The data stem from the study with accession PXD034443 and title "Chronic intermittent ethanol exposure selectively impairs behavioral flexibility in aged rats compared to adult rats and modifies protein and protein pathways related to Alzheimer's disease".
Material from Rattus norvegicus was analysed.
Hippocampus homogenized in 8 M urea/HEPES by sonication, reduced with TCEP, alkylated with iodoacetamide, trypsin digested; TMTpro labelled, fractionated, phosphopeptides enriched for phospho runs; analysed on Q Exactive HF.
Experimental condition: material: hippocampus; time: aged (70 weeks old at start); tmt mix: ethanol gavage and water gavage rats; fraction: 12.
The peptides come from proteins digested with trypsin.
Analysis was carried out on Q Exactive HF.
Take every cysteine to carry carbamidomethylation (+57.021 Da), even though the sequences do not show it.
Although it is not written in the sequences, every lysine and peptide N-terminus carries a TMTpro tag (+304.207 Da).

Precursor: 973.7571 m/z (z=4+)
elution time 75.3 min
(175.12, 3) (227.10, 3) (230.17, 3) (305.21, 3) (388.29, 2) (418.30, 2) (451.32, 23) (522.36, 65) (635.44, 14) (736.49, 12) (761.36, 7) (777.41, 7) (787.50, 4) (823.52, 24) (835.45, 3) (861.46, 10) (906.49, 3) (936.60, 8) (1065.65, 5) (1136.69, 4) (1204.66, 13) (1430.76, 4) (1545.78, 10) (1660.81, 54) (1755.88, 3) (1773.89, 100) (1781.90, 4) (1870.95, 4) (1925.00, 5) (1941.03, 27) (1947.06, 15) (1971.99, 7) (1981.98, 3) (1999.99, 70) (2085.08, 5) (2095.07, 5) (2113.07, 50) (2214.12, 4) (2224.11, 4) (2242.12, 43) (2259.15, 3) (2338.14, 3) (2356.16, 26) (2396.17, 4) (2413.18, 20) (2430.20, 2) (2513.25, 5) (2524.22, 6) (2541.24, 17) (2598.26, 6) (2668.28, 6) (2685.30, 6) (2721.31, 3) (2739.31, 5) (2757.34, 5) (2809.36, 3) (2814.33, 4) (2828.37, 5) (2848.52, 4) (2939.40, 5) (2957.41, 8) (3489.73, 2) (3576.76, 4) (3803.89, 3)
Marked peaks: 451.32 -> y1 | 522.36 -> y2 | 635.44 -> y3 | 736.49 -> y4 | 823.52 -> y5 | 936.60 -> y6 | 1065.65 -> y7 | 1136.69 -> y8 | 777.41 -> b6 | 1204.66 -> b10 | 1430.76 -> b12 | 1545.78 -> b13 | 1660.81 -> b14 | 1773.89 -> b15 | 1870.95 -> b16 | 1999.99 -> b17 | 2113.07 -> b18 | 2242.12 -> b19 | 2356.16 -> b20 | 2413.18 -> b21 | 2541.24 -> b22 | 2598.26 -> b23 | 2685.30 -> b24 | 1755.88 -> b15-H2O | 1981.98 -> b17-H2O | 2095.07 -> b18-H2O | 2224.11 -> b19-H2O | 2338.14 -> b20-H2O | 2396.17 -> b21-NH3 | 2524.22 -> b22-NH3 | 2668.28 -> b24-NH3 | 2739.31 -> b25-NH3 | 2809.36 -> b26-H2O | 2939.40 -> b27-NH3 | 1971.99 -> a17 | 2085.08 -> a18 | 2214.12 -> a19 | 2513.25 -> a22 | 227.10 -> PE internal | 305.21 -> intact tag
Proposed peptide: TGAAGDSLARPEDDLPEIENGQGSAAEISTIAK
Conf.: near certain
Mods: only the fixed ones
Chemical formula: C152[13C]14H273N41[15N]4O61
Calculated monoisotopic mass: 3890.9995 Da
Error: -0.0 ppm
Intensity explained: 83%
Bonds covered: 23 of 32
Protein: RCG59981 (Elfn2, A6HSL8)
Location: 507-539
Neutral mass: 3890.999 Da
Order not shown by the fragments: T1-D6, S7-R10, P11-E12